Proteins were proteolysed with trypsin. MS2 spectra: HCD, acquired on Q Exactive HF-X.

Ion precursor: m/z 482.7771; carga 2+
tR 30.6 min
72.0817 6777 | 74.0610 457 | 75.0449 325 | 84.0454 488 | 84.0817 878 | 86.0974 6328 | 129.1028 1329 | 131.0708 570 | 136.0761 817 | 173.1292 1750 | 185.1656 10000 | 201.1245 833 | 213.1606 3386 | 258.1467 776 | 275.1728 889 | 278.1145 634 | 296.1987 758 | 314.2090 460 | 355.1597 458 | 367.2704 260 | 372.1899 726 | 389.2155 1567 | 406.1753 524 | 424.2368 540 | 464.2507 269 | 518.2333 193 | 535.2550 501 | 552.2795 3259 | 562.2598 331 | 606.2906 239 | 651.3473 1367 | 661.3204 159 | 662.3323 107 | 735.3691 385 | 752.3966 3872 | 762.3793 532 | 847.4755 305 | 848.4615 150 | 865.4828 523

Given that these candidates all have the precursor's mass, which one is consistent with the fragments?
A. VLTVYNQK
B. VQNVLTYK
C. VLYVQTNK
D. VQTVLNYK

It's A: VLTVYNQK. Matches among the b and y ions: 8 for A, 1 for B, 3 for C and 1 for D.

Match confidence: 99%
Fragment annotation: 72.0817 (imm(V)), 74.0610 (imm(T)), 84.0454 (imm(Q-NH3)), 84.0817 (imm(K-NH3)), 86.0974 (imm(L/I)), 129.1028 (y(1)-H2O), 136.0761 (imm(Y)), 173.1292 (int. TV-CO), 185.1656 (a(2)), 201.1245 (int. TV), 213.1606 (b(2)), 258.1467 (y(2)-NH3), 275.1728 (y(2)), 278.1145 (int. YN), 296.1987 (b(3)-H2O), 314.2090 (b(3)), 372.1899 (y(3)-NH3), 389.2155 (y(3)), 406.1753 (int. YNQ), 424.2368 (y(7)-H2O^2), 535.2550 (y(4)-NH3), 552.2795 (y(4)), 651.3473 (y(5)), 735.3691 (y(6)-NH3), 752.3966 (y(6)), 847.4755 (y(7)-H2O), 848.4615 (y(7)-NH3), 865.4828 (y(7))